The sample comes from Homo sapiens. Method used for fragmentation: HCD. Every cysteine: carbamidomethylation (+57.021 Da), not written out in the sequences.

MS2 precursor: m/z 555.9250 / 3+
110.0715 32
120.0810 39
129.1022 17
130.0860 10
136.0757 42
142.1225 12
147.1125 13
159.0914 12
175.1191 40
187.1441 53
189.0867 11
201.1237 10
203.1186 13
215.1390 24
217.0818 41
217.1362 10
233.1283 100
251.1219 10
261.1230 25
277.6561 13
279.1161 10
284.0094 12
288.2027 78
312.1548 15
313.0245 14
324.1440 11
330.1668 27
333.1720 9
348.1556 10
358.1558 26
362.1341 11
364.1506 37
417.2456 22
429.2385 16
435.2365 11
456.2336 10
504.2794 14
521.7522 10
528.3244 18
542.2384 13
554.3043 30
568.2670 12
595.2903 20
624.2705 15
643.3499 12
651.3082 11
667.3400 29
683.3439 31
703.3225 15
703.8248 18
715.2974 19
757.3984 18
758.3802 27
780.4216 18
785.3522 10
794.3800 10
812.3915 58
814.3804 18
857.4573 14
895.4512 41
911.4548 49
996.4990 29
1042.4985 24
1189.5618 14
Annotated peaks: 175.1191 [y(1)+]; 288.2027 [y(2)+]; 417.2456 [y(3)+]; 554.3043 [y(4)+]; 277.6561 [y(4)++]; 683.3439 [y(5)+]; 812.3915 [y(6)+]; 911.4548 [y(7)+]; 456.2336 [y(7)++]; 1042.4985 [y(8)+]; 521.7522 [y(8)++]; 1189.5618 [y(9)+]; 595.2903 [y(9)++]; 703.3225 [y(11)++]; 261.1230 [b(2)+]; 348.1556 [b(3)+]; 624.2705 [b(5)+]; 333.1720 [y(5)-H2O++]; 794.3800 [y(6)-H2O+]; 233.1283 [a(2)+]; 189.0867 [internal SE-CO]; 217.0818 [internal SE]; 251.1219 [internal FM-CO]; 279.1161 [internal FM]; 364.1506 [internal SEF]; 110.0715 [immonium H]; 120.0810 [immonium F]; 136.0757 [immonium Y]; 703.8248 [y(11)++ M+1]
Ranking:
1. PYSEFMVEEHELR [99%]
Modified residues: none
Formula: C74H108N18O24S
Mass error: +1.6 ppm
Bond coverage: 11 of 12
Protein: Gamma-tubulin complex component 2 (TUBGCP2, Q9BSJ2)
Residues: 403-415
Taxon: Homo sapiens
Observed mass: 1664.753 Da
Residues the ladder does not order: P1-Y2